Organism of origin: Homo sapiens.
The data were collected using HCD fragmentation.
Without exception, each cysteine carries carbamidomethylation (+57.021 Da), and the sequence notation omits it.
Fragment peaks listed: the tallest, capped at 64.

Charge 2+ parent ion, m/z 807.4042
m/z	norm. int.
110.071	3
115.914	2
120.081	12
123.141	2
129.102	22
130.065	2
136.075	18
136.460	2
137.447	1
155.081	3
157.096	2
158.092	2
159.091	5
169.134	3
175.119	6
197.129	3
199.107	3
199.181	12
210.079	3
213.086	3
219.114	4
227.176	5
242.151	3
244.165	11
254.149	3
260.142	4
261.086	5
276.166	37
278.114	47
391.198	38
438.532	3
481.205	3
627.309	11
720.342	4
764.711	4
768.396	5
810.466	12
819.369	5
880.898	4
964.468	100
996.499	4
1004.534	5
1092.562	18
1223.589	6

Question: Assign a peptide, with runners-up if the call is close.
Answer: YNLMKPFLSEDTR - 99%

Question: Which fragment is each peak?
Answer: y8 = 964.468, b2 = 278.114, b3 = 391.198, y2 = 276.166, imm(Y) = 136.075, y9 = 1092.562, imm(F) = 120.081, b10 = 1223.589, y1 = 175.119, b2-17 = 261.086, int MK = 260.142, y6 = 720.342, y1-17 = 158.092

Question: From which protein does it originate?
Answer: SEC14-like protein 3 (SEC14L3, Q9UDX4), residues 202 to 214.

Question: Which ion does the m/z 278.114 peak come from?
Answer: The ion observed at m/z 278.114 is b2. It represents the first 2 residues (YN), charge 1+.

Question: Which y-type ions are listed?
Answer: y1, y2, y6, y8 and y9.

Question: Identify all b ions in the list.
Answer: b2, b3 and b10.